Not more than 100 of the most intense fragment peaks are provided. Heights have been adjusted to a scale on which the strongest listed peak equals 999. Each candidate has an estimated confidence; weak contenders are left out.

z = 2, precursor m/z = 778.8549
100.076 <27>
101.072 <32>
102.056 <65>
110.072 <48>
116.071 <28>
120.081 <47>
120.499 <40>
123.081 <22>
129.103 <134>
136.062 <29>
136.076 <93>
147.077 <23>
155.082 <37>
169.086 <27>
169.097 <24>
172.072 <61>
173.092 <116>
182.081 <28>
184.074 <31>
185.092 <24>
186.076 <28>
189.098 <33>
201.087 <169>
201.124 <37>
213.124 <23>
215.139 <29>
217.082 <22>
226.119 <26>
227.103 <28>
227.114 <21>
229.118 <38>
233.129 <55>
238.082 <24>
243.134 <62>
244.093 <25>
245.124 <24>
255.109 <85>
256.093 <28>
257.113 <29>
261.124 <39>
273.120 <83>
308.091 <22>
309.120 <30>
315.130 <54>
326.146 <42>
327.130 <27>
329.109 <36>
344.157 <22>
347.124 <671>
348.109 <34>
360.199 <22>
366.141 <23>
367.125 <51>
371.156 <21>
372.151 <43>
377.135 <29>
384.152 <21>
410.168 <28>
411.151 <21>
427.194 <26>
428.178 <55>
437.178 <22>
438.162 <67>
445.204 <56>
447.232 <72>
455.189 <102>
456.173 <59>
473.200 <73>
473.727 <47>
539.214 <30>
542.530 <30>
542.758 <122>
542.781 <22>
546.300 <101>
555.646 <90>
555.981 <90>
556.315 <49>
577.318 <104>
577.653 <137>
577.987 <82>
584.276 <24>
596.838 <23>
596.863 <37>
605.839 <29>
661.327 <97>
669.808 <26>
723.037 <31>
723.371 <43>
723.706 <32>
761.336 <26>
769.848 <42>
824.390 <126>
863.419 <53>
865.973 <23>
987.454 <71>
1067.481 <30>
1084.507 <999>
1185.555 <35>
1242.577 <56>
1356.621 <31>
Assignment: AENGTPYYDVSRNA
How sure: very strong, 99%
Modifications: none
Elemental formula: C66H97N19O25
Calculated mass: 1555.6903 Da
Mass error: +3.2 ppm
Cleavages seen: 10 of 13
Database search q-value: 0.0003
Source protein: VIP peptides (Vip, P32648)
Species: Mus musculus
Precursor neutral mass: 1555.695 Da
Order taken from the database: A1-E2, R12-A14
Fragment ions: imm. E = 102.056; imm. Y = 136.076; internal NG = 172.072; a2 = 173.092; b2 = 201.087; internal PY-CO = 233.129; internal EN = 244.093; internal NGT-H2O = 255.109; internal PY = 261.124; internal NGT = 273.120; b3 = 315.130; a4 = 344.157; y3 = 360.199; b4 = 372.151; a5 = 445.204; y4 = 447.232; b5-H2O = 455.189; b5-NH3 = 456.173; b5 = 473.200; internal PYYD = 539.214; y9++ = 542.758; y5 = 546.300; y10-H2O++ = 584.276; y6 = 661.327; y12-H2O++ = 669.808; prec-H2O++ = 769.848; y7 = 824.390; y8 = 987.454; y9-NH3 = 1067.481; y9 = 1084.507; y10 = 1185.555; y11 = 1242.577; y12 = 1356.621

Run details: The sample was sourced from Mus musculus. Heat-stabilized tissue extracted with 0.5% acetic acid or 6 M urea, 10 kDa MWCO filtration, C8 StageTips, no reduction/alkylation; nano-LC C18 160 min gradient on Q Exactive/QE HF, top6 HCD DDA. No protease digestion was performed before the peptides were measured. The fragmentation method was HCD.